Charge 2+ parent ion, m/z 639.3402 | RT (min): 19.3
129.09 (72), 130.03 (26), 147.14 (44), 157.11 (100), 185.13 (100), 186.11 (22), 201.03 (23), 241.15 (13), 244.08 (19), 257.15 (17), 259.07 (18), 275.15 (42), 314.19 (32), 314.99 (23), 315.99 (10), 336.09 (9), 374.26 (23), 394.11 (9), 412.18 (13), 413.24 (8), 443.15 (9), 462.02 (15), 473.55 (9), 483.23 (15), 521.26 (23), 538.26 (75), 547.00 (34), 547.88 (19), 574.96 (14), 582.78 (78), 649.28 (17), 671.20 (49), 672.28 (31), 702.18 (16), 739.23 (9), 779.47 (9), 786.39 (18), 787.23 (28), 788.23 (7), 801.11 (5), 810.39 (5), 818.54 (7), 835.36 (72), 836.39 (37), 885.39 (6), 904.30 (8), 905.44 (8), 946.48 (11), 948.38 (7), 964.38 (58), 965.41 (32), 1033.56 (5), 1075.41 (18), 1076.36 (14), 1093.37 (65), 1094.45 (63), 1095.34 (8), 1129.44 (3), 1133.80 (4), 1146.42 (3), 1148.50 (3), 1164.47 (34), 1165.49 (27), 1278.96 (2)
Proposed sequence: LAEEGEQFVKK
Confidence: almost certain
Modifications: none; Calculated mass: 1276.6663 Da; Matched intensity: 59%; Bonds covered: 9 of 10; Neutral mass: 1276.666 Da; Residues the ladder does not order: G5-E6
Matched peaks: 157.11 [a2], 185.13 [b2], 582.78 [y10++], 129.09 [y1-H2O], 835.36 [y7], 1093.37 [y9], 964.38 [y8], 147.14 [y1], 275.15 [y2], 836.39 [y7 isotope], 1164.47 [y10], 965.41 [y8 isotope], 314.19 [b3], 1165.49 [y10 isotope], 374.26 [y3], 521.26 [y4], 1075.41 [y9-H2O], 649.28 [y5], 257.15 [y2-H2O], 1076.36 [y9-H2O isotope], 946.48 [y8-H2O], 739.23 [b7-H2O], 443.15 [b4], 904.30 [b8], 818.54 [y7-NH3], 1146.42 [y10-H2O]

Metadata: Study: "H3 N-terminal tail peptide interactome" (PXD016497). Sample origin: Xenopus laevis. Conditions of this sample: material: egg extract; extract: biotinylated H3.3 N-terminal tail peptide pull-down, streptavidin beads. Digestion enzyme: trypsin. Instrument: Orbitrap Fusion (fragmentation by HCD). Fragment tolerance: 0.5 m/z.